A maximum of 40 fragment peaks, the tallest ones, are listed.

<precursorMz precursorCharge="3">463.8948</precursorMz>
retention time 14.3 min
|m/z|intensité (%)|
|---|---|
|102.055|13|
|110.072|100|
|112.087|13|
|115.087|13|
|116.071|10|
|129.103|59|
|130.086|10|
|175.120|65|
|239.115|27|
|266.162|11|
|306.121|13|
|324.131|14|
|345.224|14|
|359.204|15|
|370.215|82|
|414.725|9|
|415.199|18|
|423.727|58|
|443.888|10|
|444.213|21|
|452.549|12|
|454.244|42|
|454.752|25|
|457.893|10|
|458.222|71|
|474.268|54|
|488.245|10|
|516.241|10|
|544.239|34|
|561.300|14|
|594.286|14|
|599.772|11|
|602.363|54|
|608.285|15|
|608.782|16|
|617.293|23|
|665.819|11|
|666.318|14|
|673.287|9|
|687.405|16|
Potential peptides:
1) REEEEREKER (confidence 90%)
Modified residues: none
Molecular formula: C54H92N20O23
Calculated mass: 1388.6644 Da
Explained intensity: 40%
Backbone bonds with an ion: 6 of 9
Protein match: Luc7-like protein 3 (LUC7L3, O95232)
Species: Homo sapiens
Observed mass: 1388.663 Da
What each peak is: 102.055 immonium E, 112.087 immonium R-NH3, 175.120 y1+, 359.204 y5++, 414.725 y6-H2O++, 415.199 b3+, 423.727 y6++, 457.893 precursor-H2O+++, 458.222 precursor-NH3+++, 488.245 y7++, 516.241 a4+, 544.239 b4+, 561.300 y4+, 599.772 b9-NH3++, 608.285 b9++, 608.782 y9-NH3++, 617.293 y9++, 673.287 b5+

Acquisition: The analysed material came from Homo sapiens. Recorded for this sample: material: cell line; strain: IOSE397. Digest: trypsin. How were the ions fragmented? By HCD.